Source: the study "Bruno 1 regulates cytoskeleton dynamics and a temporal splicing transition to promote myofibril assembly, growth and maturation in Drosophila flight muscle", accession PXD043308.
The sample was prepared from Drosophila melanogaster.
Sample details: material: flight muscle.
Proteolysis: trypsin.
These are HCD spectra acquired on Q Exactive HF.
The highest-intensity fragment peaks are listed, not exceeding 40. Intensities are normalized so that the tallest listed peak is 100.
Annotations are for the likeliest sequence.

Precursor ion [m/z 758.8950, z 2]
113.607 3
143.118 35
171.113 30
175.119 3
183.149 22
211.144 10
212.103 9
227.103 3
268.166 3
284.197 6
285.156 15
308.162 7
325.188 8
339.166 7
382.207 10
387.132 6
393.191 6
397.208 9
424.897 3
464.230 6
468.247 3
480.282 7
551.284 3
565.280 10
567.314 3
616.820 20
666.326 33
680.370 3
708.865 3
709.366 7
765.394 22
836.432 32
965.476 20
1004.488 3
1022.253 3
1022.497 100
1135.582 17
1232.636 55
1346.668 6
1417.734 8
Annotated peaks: 175.12 = y1 +R | 393.19 = y3 +SM | 464.23 = y4 +A | 565.28 = y5 +T | 666.33 = y6 +T | 765.39 = y7 +V | 836.43 = y8 +A | 965.48 = y9 +E | 1022.50 = y10 +G | 1135.58 = y11 +L | 1232.64 = y12 +P | 616.82 = y12^2 | 1346.67 = y13 +N | 171.11 = b2 +AV | 285.16 = b3 +N | 382.21 = b4 +P | 1004.49 = y10-18 | 143.12 = a2 | 183.15 = PL-28 internal | 211.14 = PL internal | 212.10 = NP internal | 268.17 = PLG internal | 325.19 = NPL internal | 397.21 = PLGE internal | 468.25 = PLGEA internal | 567.31 = PLGEAV internal
Candidate sequences:
1. AVNPLGEAVTTASMR (confident)
Modifications: none | Mass error: +2.6 ppm | Cleavages seen: 12 of 14 | Protein match: Titin (sls, Q9I7U4) | Protein positions: 2433-2447 | Organism: Drosophila melanogaster | Precursor neutral mass: 1515.775 Da